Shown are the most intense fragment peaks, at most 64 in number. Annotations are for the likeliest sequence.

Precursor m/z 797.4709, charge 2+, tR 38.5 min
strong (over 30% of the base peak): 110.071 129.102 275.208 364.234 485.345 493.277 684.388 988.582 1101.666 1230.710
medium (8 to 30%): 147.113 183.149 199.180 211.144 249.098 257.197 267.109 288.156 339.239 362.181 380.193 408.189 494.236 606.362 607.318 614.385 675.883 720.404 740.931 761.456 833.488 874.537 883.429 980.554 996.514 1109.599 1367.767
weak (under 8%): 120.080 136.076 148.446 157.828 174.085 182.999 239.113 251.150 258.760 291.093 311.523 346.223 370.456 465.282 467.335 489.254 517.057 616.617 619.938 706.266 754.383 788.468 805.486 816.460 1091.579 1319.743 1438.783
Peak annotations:
  147.113 y(1) +K
  275.208 y(2) +K
  485.345 y(4) +PI
  614.385 y(5) +E
  761.456 y(6) +F
  874.537 y(7) +L
  988.582 y(8) +N
  1101.666 y(9) +L
  1230.710 y(10) +E
  1367.767 y(11) +H
  684.388 y(11)^2
  740.931 y(12)^2 +L
  364.234 b(3) +LLH
  493.277 b(4) +E
  606.362 b(5) +L
  720.404 b(6) +N
  833.488 b(7) +L
  980.554 b(8) +F
  1109.599 b(9) +E
  1319.743 b(11) +PI
  129.102 y(1)-H2O
  257.197 y(2)-H2O
  467.335 y(4)-H2O
  346.223 b(3)-H2O
  816.460 b(7)-NH3
  1091.579 b(9)-H2O
  199.180 a(2)
  465.282 a(4)
  788.468 precursor-H2O^2
  183.149 int. PI-CO
  211.144 int. PI
  239.113 int. HE-CO
  249.098 int. HE-H2O
  251.150 int. LH
  267.109 int. HE
  339.239 int. PIK
  362.181 int. LHE-H2O
  380.193 int. LHE
  494.236 int. HELN
  110.071 imm. H
  120.080 imm. F
Match: LLHELNLFEPIKK, secure
Monoisotopic mass: 1592.9290 Da
Precursor mass error: -1.1 ppm
Matched intensity: 86%
Cleavages seen: 11 of 12
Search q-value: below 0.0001
Precursor neutral mass: 1592.927 Da
Stretches of unproven order: P10-I11

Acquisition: Taxonomy: Prevotella intermedia ATCC 25611 = DSM 20706. Digestion was done with trypsin. The instrument in this experiment was Orbitrap Fusion Lumos.